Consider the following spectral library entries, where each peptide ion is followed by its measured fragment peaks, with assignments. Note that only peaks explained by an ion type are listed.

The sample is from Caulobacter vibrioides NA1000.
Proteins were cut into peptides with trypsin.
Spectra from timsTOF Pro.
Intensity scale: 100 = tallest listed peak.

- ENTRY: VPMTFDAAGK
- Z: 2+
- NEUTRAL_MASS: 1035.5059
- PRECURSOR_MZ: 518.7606
# peak_mz | INTENSITY | ion
346.21 | 1 | y4+
405.17 | 2 | internal FDAA
429.22 | 2 | b4+
461.23 | 2 | y5+
592.24 | 6 | internal PMTFD
608.30 | 11 | y6+
691.31 | 2 | b6+
709.35 | 38 | y7+
822.38 | 2 | y8-H2O+
840.39 | 29 | y8+
919.44 | 7 | y9-H2O+
937.44 | 100 | y9+
How sure: very strong

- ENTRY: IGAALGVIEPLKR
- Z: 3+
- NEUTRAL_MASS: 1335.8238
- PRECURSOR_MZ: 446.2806
# peak_mz | INTENSITY | ion
242.15 | 3 | b3+
313.18 | 6 | b4+
339.24 | 3 | internal PLK
378.25 | 6 | y6++
399.22 | 3 | internal GVIE
416.30 | 8 | y3+
495.34 | 6 | y4-H2O+
496.32 | 5 | y4-NH3+
513.35 | 100 | y4+
624.38 | 4 | y5-H2O+
642.39 | 80 | y5+
738.46 | 4 | y6-NH3+
755.48 | 85 | y6+
837.52 | 5 | y7-NH3+
854.54 | 15 | y7+
911.57 | 69 | y8+
1223.75 | 10 | y12+
How sure: very strong